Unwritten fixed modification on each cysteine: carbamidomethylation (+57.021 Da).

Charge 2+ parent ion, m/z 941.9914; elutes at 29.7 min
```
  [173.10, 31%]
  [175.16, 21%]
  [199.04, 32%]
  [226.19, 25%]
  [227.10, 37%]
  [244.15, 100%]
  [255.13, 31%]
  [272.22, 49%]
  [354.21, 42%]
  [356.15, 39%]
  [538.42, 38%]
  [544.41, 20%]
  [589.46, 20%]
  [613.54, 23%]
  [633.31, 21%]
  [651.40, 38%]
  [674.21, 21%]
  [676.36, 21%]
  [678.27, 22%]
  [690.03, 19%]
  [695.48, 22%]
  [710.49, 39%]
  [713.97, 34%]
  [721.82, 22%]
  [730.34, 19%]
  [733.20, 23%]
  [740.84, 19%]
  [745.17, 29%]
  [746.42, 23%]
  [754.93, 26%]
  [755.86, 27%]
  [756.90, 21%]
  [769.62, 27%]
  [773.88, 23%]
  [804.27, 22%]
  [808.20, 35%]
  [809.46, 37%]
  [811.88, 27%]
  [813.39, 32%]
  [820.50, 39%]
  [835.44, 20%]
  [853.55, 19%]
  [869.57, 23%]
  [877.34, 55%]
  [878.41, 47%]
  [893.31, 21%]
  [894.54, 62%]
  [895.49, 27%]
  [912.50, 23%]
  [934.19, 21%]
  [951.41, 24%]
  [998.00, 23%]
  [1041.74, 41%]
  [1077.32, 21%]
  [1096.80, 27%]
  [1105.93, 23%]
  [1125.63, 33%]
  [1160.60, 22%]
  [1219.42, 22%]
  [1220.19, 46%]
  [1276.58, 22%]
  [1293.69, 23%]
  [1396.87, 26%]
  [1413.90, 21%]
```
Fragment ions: 173.10 b(2), 226.19 y(2)-H2O or b(3)-H2O, 244.15 y(2) or b(3), 613.54 y(5), 710.49 y(6), 820.50 y(15)++ or b(16)++, 894.54 y(8), 895.49 y(8) isotope, 1413.90 y(13)
Proposed sequence: TAAPEETSTTPSPQKIPK
Certainty: 90%
Chemical formula: C81H135N21O30; Calculated monoisotopic mass: 1881.9684 Da; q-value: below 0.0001; Species: Mus musculus

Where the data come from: This one is from Mus musculus. For digestion, trypsin was used. Expect fragment mass errors of up to 0.5 m/z.